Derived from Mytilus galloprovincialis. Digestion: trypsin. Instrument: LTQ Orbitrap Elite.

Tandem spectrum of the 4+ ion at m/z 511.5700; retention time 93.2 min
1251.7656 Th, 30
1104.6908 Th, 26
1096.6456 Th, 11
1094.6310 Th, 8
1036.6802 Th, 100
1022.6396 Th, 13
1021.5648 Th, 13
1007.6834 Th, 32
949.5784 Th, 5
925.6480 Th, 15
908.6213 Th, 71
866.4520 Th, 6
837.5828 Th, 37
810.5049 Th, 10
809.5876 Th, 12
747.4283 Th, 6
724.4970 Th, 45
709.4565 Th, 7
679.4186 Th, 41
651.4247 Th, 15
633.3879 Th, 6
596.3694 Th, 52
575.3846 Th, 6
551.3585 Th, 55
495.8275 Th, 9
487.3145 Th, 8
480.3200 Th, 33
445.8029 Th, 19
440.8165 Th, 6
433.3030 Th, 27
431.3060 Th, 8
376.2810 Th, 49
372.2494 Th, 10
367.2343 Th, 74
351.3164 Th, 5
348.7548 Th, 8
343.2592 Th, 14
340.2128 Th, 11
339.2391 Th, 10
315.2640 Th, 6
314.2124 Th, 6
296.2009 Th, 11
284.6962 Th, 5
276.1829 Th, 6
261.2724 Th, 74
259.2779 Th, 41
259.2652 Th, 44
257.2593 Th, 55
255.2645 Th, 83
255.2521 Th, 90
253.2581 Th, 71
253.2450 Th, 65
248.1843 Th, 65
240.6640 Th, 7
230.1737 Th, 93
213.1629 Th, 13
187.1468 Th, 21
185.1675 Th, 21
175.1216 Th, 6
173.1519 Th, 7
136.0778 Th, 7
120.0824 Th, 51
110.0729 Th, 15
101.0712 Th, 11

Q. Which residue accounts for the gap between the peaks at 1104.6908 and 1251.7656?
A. It works out to 147.0748, which fits phenylalanine (F) (residue mass 147.0684).

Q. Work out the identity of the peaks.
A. 376.2810 y1 | 431.3060 y3++ | 495.8275 y4++ | 1104.6908 y5 | 1251.7656 y6 | 367.2343 b1 | 480.3200 b2 | 240.6640 b2++ | 551.3585 b3 | 276.1829 b3++ | 679.4186 b4 | 340.2128 b4++ | 487.3145 y4-NH3++ | 339.2391 a1 | 651.4247 a4 | 101.0712 immonium Q | 110.0729 immonium H | 120.0824 immonium F | 230.1737 whole tag

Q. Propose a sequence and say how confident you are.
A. (tmt)-HLAQIFNEQK(tmt)K(tmt) 90%

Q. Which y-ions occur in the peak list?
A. y1, y3, y4, y5 and y6.

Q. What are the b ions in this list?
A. b1, b2, b3 and b4.